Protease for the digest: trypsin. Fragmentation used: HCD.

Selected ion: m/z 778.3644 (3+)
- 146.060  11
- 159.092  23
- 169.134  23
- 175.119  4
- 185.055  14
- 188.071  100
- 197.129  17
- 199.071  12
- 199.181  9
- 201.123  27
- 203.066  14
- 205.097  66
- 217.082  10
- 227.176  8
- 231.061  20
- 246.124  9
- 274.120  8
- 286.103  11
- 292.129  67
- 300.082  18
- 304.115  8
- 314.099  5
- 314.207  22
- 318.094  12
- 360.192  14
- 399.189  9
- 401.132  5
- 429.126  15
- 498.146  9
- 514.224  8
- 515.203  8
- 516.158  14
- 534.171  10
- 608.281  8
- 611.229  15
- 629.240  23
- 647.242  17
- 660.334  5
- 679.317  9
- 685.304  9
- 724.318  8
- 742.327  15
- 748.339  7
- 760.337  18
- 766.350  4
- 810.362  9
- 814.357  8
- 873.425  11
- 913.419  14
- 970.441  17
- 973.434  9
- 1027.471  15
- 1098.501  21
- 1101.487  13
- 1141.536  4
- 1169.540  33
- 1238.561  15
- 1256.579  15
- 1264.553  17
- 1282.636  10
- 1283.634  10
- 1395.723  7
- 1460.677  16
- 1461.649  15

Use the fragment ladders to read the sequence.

The 3+ precursor ion, m/z 778.3644, has neutral mass 2332.071 Da.

From a start of water plus a proton (19.018), the y ions read from the C-terminal end:
y1 205.097: +186.079 = W
y2 292.129: +87.032 = S
y 685.304: +393.175 = a gap (residues unknown)
y 814.357: +129.053 = E
y 913.419: +99.062 = V
y 970.441: +57.022 = G
y 1101.487: +131.046 = M
y 1264.553: +163.066 = Y
y 1460.677: +196.124 = possibly P + V
From the last y ion to the intact peptide (MH+): 872.40 = a gap (residues unknown)

The b series goes from the N-terminus, and its starting value is a proton (1.007):
b2 231.061: +230.054 = a gap consistent with D + D
b3 318.094: +87.033 = S
b5 534.171: +216.077 = possibly D + T, or E + S
b6 647.242: +113.071 = L/I
b7 760.337: +113.095 = L/I
b8 873.425: +113.088 = L/I

From these steps alone: [230.054]S[216.077]LLL[196.124]YMGVE[393.175]SW. Leu and Ile weigh the same, so both are written L.

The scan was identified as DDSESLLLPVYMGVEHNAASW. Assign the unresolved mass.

230.054 = DD (calculated 230.054)
216.077 = ES (calculated 216.075)
196.124 = PV (calculated 196.121)
393.175 = HNAA (calculated 393.176)
Its calculated mass is 2332.068 Da, and the precursor gives 2332.071.

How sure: 99%
Annotated peaks: {"159.09": "imm. W", "169.13": "int PV-CO", "197.13": "int PV", "199.07": "int SE-H2O", "199.18": "int LL-CO", "201.12": "int SL", "203.07": "a2", "205.10": "y1", "217.08": "int SE", "227.18": "int LL", "231.06": "b2", "274.12": "y2-H2O", "286.10": "int SES-H2O", "292.13": "y2", "300.08": "b3-H2O", "304.12": "int SES", "314.21": "int SLL", "318.09": "b3", "360.19": "int PVY", "429.13": "b4-H2O", "516.16": "b5-H2O", "534.17": "b5", "629.24": "b6-H2O", "647.24": "b6", "685.30": "y6", "742.33": "b7-H2O", "760.34": "b7", "814.36": "y7", "873.43": "b8", "913.42": "y8", "970.44": "y9", "1101.49": "y10", "1264.55": "y11", "1460.68": "y13"}